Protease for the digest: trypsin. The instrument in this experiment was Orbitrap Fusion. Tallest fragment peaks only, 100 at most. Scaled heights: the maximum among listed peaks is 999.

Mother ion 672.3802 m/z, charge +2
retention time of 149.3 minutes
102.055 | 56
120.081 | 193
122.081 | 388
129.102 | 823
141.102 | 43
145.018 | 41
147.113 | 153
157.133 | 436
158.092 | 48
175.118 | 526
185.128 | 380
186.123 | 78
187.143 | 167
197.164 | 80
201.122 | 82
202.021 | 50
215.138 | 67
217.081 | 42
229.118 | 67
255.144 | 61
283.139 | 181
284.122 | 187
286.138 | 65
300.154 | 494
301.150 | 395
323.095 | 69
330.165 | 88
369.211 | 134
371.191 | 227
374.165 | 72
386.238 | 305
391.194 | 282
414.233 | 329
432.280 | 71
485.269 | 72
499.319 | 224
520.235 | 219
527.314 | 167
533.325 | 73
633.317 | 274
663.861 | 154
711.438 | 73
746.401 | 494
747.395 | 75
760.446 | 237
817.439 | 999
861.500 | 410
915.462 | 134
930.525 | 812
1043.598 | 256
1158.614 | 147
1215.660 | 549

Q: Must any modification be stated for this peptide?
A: No modification to report.

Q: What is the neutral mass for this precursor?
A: Neutral mass = 2 × (m/z − 1.00728) = 1342.746 Da.

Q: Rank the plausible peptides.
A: VSGGLLAILESER
ID confidence: 99%

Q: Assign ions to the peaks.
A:
m/z 817.439: y7
m/z 930.525: y8
m/z 175.118: y1
m/z 746.401: y6
m/z 157.133: internal LA-CO
m/z 301.150: b4
m/z 185.128: internal LA
m/z 414.233: b5
m/z 386.238: a5
m/z 391.194: y3
m/z 633.317: y5
m/z 1043.598: y9
m/z 499.319: a6
m/z 520.235: y4
m/z 283.139: b4-H2O
m/z 527.314: b6
m/z 663.861: prec-NH3^2
m/z 330.165: internal LES
m/z 711.438: b8
m/z 374.165: y3-NH3
m/z 102.055: imm E
m/z 158.092: y1-NH3
m/z 217.081: internal ES